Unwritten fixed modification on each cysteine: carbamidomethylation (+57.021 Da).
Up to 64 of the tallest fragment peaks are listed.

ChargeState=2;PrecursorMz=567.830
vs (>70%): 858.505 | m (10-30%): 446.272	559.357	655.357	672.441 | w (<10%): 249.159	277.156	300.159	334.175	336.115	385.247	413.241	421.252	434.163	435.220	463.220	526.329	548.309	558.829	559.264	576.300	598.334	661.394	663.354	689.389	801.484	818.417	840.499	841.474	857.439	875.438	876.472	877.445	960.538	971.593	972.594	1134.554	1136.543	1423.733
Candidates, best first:
1. YIGEIIGK[hydroxyisobutyryl]R, 0.90
Modifications: hydroxyisobutyrylation on K8 | Formula: C52H87N13O15 | Monoisotopic mass: 1133.6445 Da | Cleavages seen: 7 of 8 | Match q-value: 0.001 | Source protein: ATP synthase F(0) complex subunit g, mitochondrial (Atp5mg, Q9CPQ8) | Location: 88-96 | Species: Mus musculus | Neutral mass: 1133.645 Da | Termini: one end was not made by the enzyme | Order not fixed by the main ion series: G7-K8
Ion assignments:
| m/z | ion |
|---|---|
| 446.27 | y3 |
| 559.36 | y4 |
| 672.44 | y5 |
| 801.48 | y6 |
| 858.51 | y7 |
| 971.59 | y8 |
| 277.16 | b2 |
| 334.18 | b3 |
| 463.22 | b4 |
| 576.30 | b5 |
| 689.39 | b6 |
| 960.54 | b8 |
| 840.50 | y7-H2O |
| 841.47 | y7-NH3 |
| 249.16 | a2 |
| 548.31 | a5 |
| 661.39 | a6 |
| 558.83 | precursor-H2O++ |
| 385.25 | int IGK[hydroxyisobutyryl] |
| 413.24 | int IGEI |
| 972.59 | y8 iso1 |

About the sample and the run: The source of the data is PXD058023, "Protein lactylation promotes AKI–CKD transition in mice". Taxonomy: Mus musculus. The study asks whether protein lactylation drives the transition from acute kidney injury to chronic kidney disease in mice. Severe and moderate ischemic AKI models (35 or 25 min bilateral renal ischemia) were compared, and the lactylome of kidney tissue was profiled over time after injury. The sample: material: kidney. Cleaved with trypsin. What were the spectra measured on? timsTOF Pro. Fragment m/z values are singly charged equivalents where a charge could be assigned, and as recorded otherwise.